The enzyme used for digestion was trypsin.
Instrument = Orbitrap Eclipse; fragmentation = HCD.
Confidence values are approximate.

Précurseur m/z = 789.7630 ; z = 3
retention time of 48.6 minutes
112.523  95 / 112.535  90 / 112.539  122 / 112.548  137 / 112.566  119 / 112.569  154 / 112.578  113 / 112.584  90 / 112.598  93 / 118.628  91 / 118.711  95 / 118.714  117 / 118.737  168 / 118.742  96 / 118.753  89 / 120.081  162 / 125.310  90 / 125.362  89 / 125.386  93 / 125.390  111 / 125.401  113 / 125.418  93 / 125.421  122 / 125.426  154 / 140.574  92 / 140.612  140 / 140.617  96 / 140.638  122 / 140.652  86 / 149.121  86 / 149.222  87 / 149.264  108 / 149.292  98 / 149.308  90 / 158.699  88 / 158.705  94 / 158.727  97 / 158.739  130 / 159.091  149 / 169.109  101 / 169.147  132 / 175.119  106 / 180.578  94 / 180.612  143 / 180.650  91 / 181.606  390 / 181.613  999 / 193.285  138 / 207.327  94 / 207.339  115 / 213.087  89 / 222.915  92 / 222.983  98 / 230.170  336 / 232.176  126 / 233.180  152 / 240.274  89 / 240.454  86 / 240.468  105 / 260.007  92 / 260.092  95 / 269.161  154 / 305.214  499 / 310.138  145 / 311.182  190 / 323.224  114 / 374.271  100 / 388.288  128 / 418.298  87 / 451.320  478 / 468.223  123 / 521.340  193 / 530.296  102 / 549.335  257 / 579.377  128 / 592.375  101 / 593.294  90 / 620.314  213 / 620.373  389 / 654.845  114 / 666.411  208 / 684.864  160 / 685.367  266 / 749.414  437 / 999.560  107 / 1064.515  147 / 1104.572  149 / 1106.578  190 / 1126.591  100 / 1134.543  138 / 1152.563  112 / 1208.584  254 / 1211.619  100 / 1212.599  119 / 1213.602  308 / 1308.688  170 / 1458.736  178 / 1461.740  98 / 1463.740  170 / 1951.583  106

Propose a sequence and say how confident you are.
(+304.21)-PFAEPGRPPDWFSQK(+304.21) (confidence 99%)

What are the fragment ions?
* 120.081 = immonium F
* 159.091 = immonium W
* 305.214 = tag ion
* 310.138 = int PPD
* 311.182 = int PGR
* 374.271 = a1
* 451.320 = y1
* 521.340 = a2
* 530.296 = b7++
* 549.335 = b2
* 579.377 = y2
* 592.375 = a3
* 620.314 = int PGRPPD
* 620.373 = b3
* 654.845 = y8++
* 666.411 = y3
* 684.864 = b10++
* 685.367 = b10++ 13C
* 749.414 = b4
* 999.560 = y5
* 1308.688 = y8

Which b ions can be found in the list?
b2, b3, b4, b7 and b10.

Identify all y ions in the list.
y1, y2, y3, y5 and y8.